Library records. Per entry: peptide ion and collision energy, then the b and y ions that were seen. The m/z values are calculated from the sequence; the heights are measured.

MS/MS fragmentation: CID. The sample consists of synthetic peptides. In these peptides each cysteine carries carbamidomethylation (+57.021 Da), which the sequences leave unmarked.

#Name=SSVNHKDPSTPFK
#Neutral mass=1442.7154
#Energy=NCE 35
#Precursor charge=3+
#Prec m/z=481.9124
Peak m/z,int,Annotation
147.113,0.07,y1
175.071,0.10,b2
246.644,0.01,y4++
263.124,0.01,b5++
274.140,0.02,b3
294.181,0.03,y2
327.172,0.04,b6++
338.687,0.46,y6++
384.685,1.00,b7++
388.183,0.04,b4
391.234,0.14,y3
396.200,0.12,y7++
433.212,0.06,b8++
460.248,0.33,y8++
492.282,0.06,y4
525.242,0.04,b5
527.252,0.06,b10++
528.777,0.26,y9++
575.778,0.03,b11++
579.314,0.09,y5
585.799,0.32,y10++
635.333,0.63,y11++
649.312,0.21,b12++
653.337,0.07,b6
676.366,0.99,y6
678.849,0.16,y12++
768.363,0.15,b7
791.393,0.08,y7
919.488,0.01,y8
END

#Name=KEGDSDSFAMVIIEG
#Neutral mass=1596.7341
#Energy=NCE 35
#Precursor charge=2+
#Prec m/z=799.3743
Peak m/z,int,Annotation
318.166,0.15,y3
431.250,0.11,y4
469.199,0.04,b9++
530.318,0.04,y5
584.253,0.19,b11++
632.252,0.11,b6
640.795,0.89,b12++
661.359,0.07,y6
697.337,0.96,b13++
719.284,0.07,b7
732.396,0.07,y7
761.858,1.00,b14++
866.353,0.11,b8
937.390,0.11,b9
966.496,0.04,y9
1068.430,0.22,b10
1167.499,0.56,b11
1168.555,0.26,y11
1280.583,0.59,b12
1393.667,0.26,b13
END

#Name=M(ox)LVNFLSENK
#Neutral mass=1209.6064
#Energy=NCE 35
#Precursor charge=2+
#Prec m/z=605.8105
Peak m/z,int,Annotation
261.127,0.37,b2
295.661,0.09,y5++
360.195,0.43,b3
390.198,0.05,y3
426.217,0.02,y7++
474.238,0.18,b4
477.230,0.48,y4
532.293,0.07,y9++
590.314,0.39,y5
621.307,0.14,b5
734.391,0.19,b6
737.383,0.35,y6
821.423,0.06,b7
851.426,1.00,y7
950.465,0.72,b8
1063.578,0.05,y9
1064.508,0.09,b9
END

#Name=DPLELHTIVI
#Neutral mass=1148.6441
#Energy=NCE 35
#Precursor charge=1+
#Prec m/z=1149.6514
Peak m/z,int,Annotation
568.298,0.03,b5
582.361,0.06,y5
695.445,0.03,y6
705.357,0.13,b6
806.404,0.27,b7
824.488,0.02,y7
919.488,0.76,b8
937.572,0.02,y8
1018.557,1.00,b9
1034.625,0.47,y9
END

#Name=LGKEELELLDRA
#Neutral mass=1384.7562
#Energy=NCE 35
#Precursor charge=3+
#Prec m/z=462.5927
Peak m/z,int,Annotation
171.113,0.02,b2
237.637,0.11,y4++
246.156,0.08,y2
294.179,0.36,y5++
299.208,0.10,b3
335.692,0.13,b6++
358.701,0.10,y6++
361.183,0.74,y3
400.213,0.56,b7++
415.243,0.09,y7++
428.250,0.09,b4
456.755,0.28,b8++
474.267,1.00,y4
479.764,0.02,y8++
513.297,0.29,b9++
544.285,0.03,y9++
557.293,0.11,b5
570.811,0.04,b10++
587.351,0.66,y5
608.333,0.11,y10++
636.843,0.25,y11++
648.862,0.27,b11++
670.377,0.21,b6
716.394,0.10,y6
799.420,0.36,b7
912.504,0.11,b8
END

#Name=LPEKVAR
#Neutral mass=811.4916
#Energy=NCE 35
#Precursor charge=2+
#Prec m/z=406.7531
Peak m/z,int,Annotation
175.119,0.01,y1
211.144,0.04,b2
246.156,0.03,y2
301.685,0.02,y5++
340.187,0.03,b3
345.224,0.07,y3
350.211,1.00,y6++
468.282,0.02,b4
473.319,0.09,y4
602.362,0.14,y5
638.387,0.01,b6
699.415,0.07,y6
END

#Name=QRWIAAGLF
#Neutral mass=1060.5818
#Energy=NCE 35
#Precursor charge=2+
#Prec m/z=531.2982
Peak m/z,int,Annotation
166.086,0.08,y1
279.170,0.05,y2
285.167,0.03,b2
292.669,0.01,b4++
336.192,0.08,y3
363.706,0.02,b6++
392.217,0.15,b7++
407.229,0.08,y4
448.759,1.00,b8++
467.269,0.03,y8++
471.246,0.02,b3
478.266,0.13,y5
584.330,0.14,b4
591.350,0.02,y6
655.367,0.14,b5
726.405,0.23,b6
777.429,0.03,y7
783.426,0.22,b7
896.510,0.27,b8
END

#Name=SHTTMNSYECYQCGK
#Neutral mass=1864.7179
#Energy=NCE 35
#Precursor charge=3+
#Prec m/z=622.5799
Peak m/z,int,Annotation
204.134,0.08,y2
225.098,0.02,b2
326.146,0.01,b3
328.147,0.08,y5++
336.642,0.01,b6++
364.165,0.68,y3
380.158,0.08,b7++
408.162,0.44,y6++
427.194,0.03,b4
461.690,0.24,b8++
472.684,0.40,y7++
492.223,0.60,y4
526.211,0.69,b9++
554.215,0.12,y8++
558.234,0.17,b5
597.731,0.46,y9++
606.226,0.45,b10++
655.287,0.54,y5
672.277,0.16,b6
687.758,0.33,b11++
720.273,0.03,y11++
751.787,0.67,b12++
759.309,0.31,b7
770.797,0.02,y12++
815.317,1.00,y6
821.321,0.02,y13++
831.803,0.43,b13++
860.313,0.21,b14++
889.850,0.01,y14++
922.372,0.20,b8
944.360,0.78,y7
1051.415,0.15,b9
1107.423,0.07,y8
1211.446,0.04,b10
END